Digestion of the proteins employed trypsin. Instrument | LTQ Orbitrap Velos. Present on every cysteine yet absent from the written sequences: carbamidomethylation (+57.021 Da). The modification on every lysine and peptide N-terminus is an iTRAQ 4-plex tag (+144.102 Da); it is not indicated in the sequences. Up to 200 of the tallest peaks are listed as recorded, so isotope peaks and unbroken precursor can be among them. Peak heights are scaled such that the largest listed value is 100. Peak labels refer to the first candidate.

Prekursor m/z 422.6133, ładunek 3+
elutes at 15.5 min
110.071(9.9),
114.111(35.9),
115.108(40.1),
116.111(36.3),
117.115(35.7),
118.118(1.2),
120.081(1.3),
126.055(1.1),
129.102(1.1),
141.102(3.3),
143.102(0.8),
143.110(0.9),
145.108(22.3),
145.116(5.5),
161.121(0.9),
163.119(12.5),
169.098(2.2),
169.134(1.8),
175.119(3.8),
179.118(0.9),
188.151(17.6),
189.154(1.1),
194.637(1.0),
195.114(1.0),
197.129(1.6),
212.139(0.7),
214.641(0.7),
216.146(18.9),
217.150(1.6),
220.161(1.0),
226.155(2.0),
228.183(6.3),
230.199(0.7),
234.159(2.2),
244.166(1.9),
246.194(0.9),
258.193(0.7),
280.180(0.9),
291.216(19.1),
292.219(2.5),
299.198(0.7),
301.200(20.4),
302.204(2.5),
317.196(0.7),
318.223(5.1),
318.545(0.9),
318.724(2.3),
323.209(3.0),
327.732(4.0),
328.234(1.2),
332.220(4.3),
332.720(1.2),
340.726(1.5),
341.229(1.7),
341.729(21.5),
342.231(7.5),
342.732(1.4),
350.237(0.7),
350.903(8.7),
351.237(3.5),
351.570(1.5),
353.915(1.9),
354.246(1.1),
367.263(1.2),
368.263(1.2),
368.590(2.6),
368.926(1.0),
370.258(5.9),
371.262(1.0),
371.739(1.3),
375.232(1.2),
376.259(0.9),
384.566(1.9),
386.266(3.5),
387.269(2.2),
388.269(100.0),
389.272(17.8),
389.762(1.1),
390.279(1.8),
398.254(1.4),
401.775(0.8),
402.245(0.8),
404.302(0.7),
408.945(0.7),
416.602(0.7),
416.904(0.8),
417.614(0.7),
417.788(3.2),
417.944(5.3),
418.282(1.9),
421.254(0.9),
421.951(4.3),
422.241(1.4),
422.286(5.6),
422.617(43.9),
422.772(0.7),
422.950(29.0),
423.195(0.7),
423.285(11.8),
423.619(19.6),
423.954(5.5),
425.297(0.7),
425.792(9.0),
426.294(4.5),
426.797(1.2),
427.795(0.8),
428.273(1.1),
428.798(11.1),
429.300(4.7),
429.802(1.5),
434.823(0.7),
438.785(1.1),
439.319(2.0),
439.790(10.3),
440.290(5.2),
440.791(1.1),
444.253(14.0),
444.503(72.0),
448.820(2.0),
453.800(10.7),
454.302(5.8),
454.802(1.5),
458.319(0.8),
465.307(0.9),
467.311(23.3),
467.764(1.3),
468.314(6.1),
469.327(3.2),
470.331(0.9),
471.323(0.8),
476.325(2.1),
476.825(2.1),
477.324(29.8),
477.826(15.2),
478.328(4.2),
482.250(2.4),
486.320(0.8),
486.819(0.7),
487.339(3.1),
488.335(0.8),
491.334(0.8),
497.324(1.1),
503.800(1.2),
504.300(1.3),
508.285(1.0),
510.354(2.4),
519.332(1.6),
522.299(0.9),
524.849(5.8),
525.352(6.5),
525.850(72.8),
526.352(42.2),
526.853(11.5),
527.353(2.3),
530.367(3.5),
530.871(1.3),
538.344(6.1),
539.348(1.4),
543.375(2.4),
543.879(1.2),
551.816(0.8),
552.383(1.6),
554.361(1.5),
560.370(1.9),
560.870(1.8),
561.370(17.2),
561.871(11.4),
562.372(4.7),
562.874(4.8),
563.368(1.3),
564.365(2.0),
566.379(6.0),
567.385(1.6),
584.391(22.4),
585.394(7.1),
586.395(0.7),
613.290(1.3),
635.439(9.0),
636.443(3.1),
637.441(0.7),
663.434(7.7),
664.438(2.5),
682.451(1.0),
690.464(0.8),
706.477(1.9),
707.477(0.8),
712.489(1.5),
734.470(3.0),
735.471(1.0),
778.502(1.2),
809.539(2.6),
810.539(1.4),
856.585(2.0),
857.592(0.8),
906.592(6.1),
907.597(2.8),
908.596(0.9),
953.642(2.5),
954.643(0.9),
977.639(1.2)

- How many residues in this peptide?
  8 residues in total.

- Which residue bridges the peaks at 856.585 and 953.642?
  Observed difference: 97.057. Matching residue: proline (P). Residue mass: 97.053.

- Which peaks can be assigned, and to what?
  291.216 y1, 388.269 y2, 194.637 y2++, 487.339 y3, 584.391 y4, 856.585 y5, 428.798 y5++, 953.642 y6, 477.324 y6++, 525.850 y7++, 350.903 y7+++, 216.146 b1, 682.451 b4, 341.729 b4++, 439.790 b6++, 370.258 y2-H2O, 469.327 y3-H2O, 566.379 y4-H2O, 188.151 a1, 422.617 p+++, 169.134 PV-CO internal, 195.114 PP internal, 197.129 PV internal, 467.311 PPK internal, 564.365 PPKP internal, 663.434 PPKPV internal, 114.111 tag reporter, 115.108 tag reporter, 116.111 tag reporter, 117.115 tag reporter, 118.118 tag reporter M+1, 189.154 a1 M+1, 217.150 b1 M+1, 292.219 y1 M+1, 342.231 b4++ M+1, 342.732 b4++ M+2, 351.237 y7+++ M+1, 351.570 y7+++ M+2, 371.262 y2-H2O M+1, 389.272 y2 M+1, 390.279 y2 M+2, 422.950 p+++ M+1, 423.285 p+++ M+2, 429.300 y5++ M+1, 429.802 y5++ M+2, 440.290 b6++ M+1, 440.791 b6++ M+2, 468.314 PPK internal M+1, 470.331 y3-H2O M+1, 477.826 y6++ M+1, 478.328 y6++ M+2, 526.352 y7++ M+1, 526.853 y7++ M+2, 527.353 y7++ M+3, 567.385 y4-H2O M+1, 585.394 y4 M+1, 586.395 y4 M+2, 664.438 PPKPV internal M+1, 857.592 y5 M+1, 954.643 y6 M+1

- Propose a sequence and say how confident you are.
  APPKPVPK
Posterior probability: 0.99